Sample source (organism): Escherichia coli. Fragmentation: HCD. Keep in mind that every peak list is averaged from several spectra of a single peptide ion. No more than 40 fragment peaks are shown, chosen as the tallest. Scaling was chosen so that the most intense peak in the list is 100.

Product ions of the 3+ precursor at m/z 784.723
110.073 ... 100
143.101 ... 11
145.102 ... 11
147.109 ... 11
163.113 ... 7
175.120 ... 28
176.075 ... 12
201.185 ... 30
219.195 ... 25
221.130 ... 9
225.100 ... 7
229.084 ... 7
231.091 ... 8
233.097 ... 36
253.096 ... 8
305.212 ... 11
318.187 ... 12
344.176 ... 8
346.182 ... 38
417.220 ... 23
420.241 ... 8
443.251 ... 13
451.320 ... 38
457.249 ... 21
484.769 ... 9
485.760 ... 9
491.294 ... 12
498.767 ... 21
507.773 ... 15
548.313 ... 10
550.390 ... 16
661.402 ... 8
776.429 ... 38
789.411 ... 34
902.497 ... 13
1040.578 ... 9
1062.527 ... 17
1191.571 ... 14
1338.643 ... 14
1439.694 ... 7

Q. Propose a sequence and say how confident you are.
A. {"(itraq8)-WGIDHTFEC(cam)IGNVNVMR": 0.99}

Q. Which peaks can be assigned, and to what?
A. 110.07 = immonium H, 175.12 = y1, 225.10 = DH-CO internal, 253.10 = DH internal, 305.21 = cleaved tag, 457.25 = b5²⁺, 491.29 = b1, 498.77 = b6-H2O²⁺, 507.77 = b6²⁺, 548.31 = b2, 661.40 = b3, 776.43 = b4, 789.41 = y7, 902.50 = y8, 1062.53 = y9, 1191.57 = y10, 1338.64 = y11, 1439.69 = y12

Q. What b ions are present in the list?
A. b1, b2, b3, b4, b5 and b6.

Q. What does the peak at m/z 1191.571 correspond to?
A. m/z 1191.571 = y10; the last 10 residues (ECIGNVNVMR), charge 1+.

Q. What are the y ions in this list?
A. y1, y7, y8, y9, y10, y11 and y12.